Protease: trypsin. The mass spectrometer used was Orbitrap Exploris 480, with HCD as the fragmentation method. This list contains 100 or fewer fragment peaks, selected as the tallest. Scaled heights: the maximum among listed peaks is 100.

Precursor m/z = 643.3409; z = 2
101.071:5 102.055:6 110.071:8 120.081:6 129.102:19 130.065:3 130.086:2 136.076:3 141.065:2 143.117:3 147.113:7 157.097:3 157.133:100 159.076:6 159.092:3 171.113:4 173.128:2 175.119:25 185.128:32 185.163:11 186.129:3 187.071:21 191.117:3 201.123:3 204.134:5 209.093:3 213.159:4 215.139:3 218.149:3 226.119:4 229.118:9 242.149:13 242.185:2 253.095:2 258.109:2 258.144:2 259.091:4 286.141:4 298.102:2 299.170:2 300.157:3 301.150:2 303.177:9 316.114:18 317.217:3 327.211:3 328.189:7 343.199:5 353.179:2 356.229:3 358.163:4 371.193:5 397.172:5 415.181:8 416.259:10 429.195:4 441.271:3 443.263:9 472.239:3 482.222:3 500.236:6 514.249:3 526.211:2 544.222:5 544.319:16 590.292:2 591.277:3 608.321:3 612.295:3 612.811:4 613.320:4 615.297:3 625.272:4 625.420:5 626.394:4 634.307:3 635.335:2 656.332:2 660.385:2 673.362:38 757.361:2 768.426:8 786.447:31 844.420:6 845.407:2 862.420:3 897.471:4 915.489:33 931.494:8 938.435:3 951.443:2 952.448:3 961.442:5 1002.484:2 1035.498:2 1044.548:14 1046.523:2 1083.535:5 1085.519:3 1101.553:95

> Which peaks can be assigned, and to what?
175.119 y1
303.177 y2
416.259 y3
544.319 y4
673.362 y5
786.447 y6
915.489 y7
1101.553 y9
185.128 b2
242.149 b3
371.193 b4
500.236 b5
613.320 b6
656.332 y5-NH3
897.471 y7-H2O
1083.535 y9-H2O
353.179 b4-H2O
482.222 b5-H2O
157.133 a2
343.199 a4
472.239 a5
143.117 int(IG-CO)
159.076 int(GE-CO)
171.113 int(IG)
187.071 int(GE)
258.109 int(EQ)
259.091 int(EE)
298.102 int(GEE-H2O)
300.157 int(IGE)
316.114 int(GEE)
429.195 int(IGEE)
101.071 imm(Q)
102.055 imm(E)
186.129 b2 13C

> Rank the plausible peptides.
AIGEEIEQLQR - very high

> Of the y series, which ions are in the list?
y1, y2, y3, y4, y5, y6, y7 and y9.

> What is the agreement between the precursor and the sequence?
Since the calculated m/z is 643.3410, the error works out to -0.1 ppm.

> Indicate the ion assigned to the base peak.
The peak at m/z 157.133 is the ion a2, which here means the first 2 residues (AI), charge 1+, minus CO.